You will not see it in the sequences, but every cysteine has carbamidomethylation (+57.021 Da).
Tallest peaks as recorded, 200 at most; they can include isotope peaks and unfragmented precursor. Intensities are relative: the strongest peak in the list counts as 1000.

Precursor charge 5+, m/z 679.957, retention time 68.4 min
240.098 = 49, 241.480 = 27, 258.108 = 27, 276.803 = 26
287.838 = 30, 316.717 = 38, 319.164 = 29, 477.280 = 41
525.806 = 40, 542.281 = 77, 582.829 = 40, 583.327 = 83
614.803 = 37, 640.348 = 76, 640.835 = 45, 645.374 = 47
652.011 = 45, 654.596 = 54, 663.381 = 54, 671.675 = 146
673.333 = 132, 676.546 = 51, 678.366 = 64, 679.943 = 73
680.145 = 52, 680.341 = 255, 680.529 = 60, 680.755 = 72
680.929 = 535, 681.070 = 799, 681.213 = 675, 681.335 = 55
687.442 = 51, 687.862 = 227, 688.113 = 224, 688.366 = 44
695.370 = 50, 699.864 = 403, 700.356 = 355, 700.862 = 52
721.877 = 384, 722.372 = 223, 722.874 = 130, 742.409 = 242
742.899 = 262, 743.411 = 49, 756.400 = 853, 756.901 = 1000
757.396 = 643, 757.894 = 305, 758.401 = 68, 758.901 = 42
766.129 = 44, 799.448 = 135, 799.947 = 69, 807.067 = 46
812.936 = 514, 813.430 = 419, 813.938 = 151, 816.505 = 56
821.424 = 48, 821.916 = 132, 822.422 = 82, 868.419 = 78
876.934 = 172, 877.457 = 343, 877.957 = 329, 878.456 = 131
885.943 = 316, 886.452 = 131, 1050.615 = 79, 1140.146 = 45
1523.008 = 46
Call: SRLNQSQREELGLIEQAYDNPHEALSRIK via the M+1 peak (probable, 90%)
Explained intensity: 55% | Protein: Pre-mRNA-processing-splicing factor 8 (PRPF8, Q6P2Q9) | Residues: 854-882 | Organism: Homo sapiens | Observed mass: 3394.749 Da (M+1 peak) | Residues the ladder does not order: S1-E10, L11-G12, Q16-A17, A24-K29
Marked peaks:
* 687.442 = y6
* 816.505 = y7
* 477.280 = y8++
* 1050.615 = y9
* 525.806 = y9++
* 582.829 = y10++
* 640.348 = y11++
* 721.877 = y12++
* 821.424 = y14++
* 885.943 = y15++
* 614.803 = b10++
* 699.864 = b12++
* 756.400 = b13++
* 812.936 = b14++
* 877.457 = b15++
* 876.934 = y15-H2O++
* 240.098 = int(EQ-H2O)
* 258.108 = int(EQ)
* 583.327 = y10++ M+1
* 722.372 = y12++ M+1
* 722.874 = y12++ M+2
* 756.901 = b13++ M+1
* 757.396 = b13++ M+2
* 757.894 = b13++ M+3
* 813.430 = b14++ M+1
* 813.938 = b14++ M+2
* 877.957 = b15++ M+1
* 878.456 = b15++ M+2
* 886.452 = y15++ M+1

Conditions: Organism of origin: Homo sapiens. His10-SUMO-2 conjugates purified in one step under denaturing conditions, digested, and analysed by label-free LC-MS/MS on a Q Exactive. The sample: strain: U2OS; extract: His10-SUMO-2 conjugate purification (denaturing). Digestion: trypsin. The fragmentation method was HCD.